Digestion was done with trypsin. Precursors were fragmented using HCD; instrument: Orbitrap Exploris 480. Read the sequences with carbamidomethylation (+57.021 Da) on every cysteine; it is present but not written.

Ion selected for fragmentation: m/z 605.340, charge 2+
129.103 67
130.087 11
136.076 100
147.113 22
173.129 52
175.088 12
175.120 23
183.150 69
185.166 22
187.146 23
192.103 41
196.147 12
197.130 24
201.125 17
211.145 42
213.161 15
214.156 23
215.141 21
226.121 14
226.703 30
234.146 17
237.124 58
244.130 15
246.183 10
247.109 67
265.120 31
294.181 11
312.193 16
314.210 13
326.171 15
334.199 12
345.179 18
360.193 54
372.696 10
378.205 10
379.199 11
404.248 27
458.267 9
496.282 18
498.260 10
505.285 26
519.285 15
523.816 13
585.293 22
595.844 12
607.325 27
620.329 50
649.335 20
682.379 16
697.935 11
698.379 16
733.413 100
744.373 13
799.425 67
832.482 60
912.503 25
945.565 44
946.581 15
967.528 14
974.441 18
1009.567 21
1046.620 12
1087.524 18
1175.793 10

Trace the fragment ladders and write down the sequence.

At charge 2+, a precursor m/z of 605.340 gives a neutral mass of 1208.665 Da.

Reading the y ions from the C-terminus, with water plus a proton (19.018) as the start:
y1 147.113: +128.095 = K
y3 404.248: +257.135 = tentatively A + W, or E + K, or R + T, order unknown
y4 519.285: +115.037 = D
y5 620.329: +101.044 = T
y6 733.413: +113.084 = L/I
y7 832.482: +99.069 = V
y8 945.565: +113.083 = L/I
y9 1046.620: +101.055 = T
From the final y ion to the whole peptide (MH+): 163.05 = Y

Stepping through the b ions from the N-terminus, beginning from a proton (1.007):
b2 265.120: +264.113 = tentatively T + Y, order unknown
b3 378.205: +113.085 = L/I

Partial sequence: YTLVLTD[257.135 Da]K. L stands for leucine or isoleucine, which have the same mass.

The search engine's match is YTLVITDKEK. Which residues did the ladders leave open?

- KE: calculated 257.138, observed 257.135
Total: 1208.665 Da calculated, 1208.665 Da from the precursor.

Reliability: 0.99
What each peak is: y1 = 147.113 | y3 = 404.248 | y4 = 519.285 | y5 = 620.329 | y6 = 733.413 | y7 = 832.482 | y8 = 945.565 | y9 = 1046.620 | y9^2 = 523.816 | b2 = 265.120 | b3 = 378.205 | y1-18 = 129.103 | y1-17 = 130.087 | b2-18 = 247.109 | b3-18 = 360.193 | a2 = 237.124 | int TLV = 314.210 | int TDK = 345.179 | int ITDK = 458.267 | immonium Y = 136.076